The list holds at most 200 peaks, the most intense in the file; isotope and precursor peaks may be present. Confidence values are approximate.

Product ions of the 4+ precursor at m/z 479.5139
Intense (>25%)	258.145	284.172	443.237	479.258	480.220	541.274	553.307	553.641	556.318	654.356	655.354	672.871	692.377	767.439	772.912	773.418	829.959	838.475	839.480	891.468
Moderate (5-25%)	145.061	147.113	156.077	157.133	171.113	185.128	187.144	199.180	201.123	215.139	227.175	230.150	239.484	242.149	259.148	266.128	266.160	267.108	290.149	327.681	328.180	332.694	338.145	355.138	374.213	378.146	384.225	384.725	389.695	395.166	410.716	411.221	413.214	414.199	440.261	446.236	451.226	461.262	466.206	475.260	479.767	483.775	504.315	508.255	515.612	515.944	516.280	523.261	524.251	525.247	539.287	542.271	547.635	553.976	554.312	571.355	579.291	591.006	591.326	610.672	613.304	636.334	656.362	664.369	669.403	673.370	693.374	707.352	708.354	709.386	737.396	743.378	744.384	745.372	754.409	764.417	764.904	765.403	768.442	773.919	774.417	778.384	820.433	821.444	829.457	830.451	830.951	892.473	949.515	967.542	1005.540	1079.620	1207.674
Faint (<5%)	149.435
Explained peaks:
y1 +K 147.113
y2 +H 284.172
y3 +E 413.214
y4 +Q 541.274
y5 +L 654.356
y5^2 327.681
y6 +L 767.439
y6^2 384.225
y7 +A 838.475
y8^2 +Q 483.775
y9 +L 1079.620
y10 +Q 1207.674
y11^2 +H 672.871
y12^2 +E 737.396
y13^2 +A 772.912
y13^3 515.612
y14^2 +L 829.457
y14^3 553.307
y15^3 +I 591.006
b2 +SG 145.061
b3 +I 258.145
b9 949.515
b9^2 475.260
b10^2 +Q 539.287
y2-18 266.160
y4-18 523.261
y4-17 524.251
y11-17^2 664.369
a3 230.150
LA-28 internal 157.133
GI internal 171.113
LA internal 185.128
IL-28 internal 199.180
IL internal 227.175
QL internal 242.149
EH internal 267.108
AEH internal 338.145
EHQ internal 395.166
AEHQ internal 466.206
EHQL internal 508.255
b3 13C 259.148
y5^2 13C 328.180
y13^3 13C 515.944
y13^3 13C2 516.280
y14^3 13C 553.641
y14^3 13C2 553.976
y14^3 13C3 554.312
y5 13C 655.354
y5 13C2 656.362
y11^2 13C 673.370
y6 13C 768.442
y13^2 13C 773.418
y13^2 13C2 773.919
y13^2 13C3 774.417
y7 13C 839.480
Interpretation: SGILAEHQLQALLQEHK
P(correct): 99%
Alternative assignments: none
Mods: none | Formula: C84H139N25O26 | Explained intensity: 57% | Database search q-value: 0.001 | Specificity: one end was not made by the enzyme

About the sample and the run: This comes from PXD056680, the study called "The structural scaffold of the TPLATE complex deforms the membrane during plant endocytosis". The sample was sourced from Arabidopsis thaliana. The proteins had been digested by trypsin.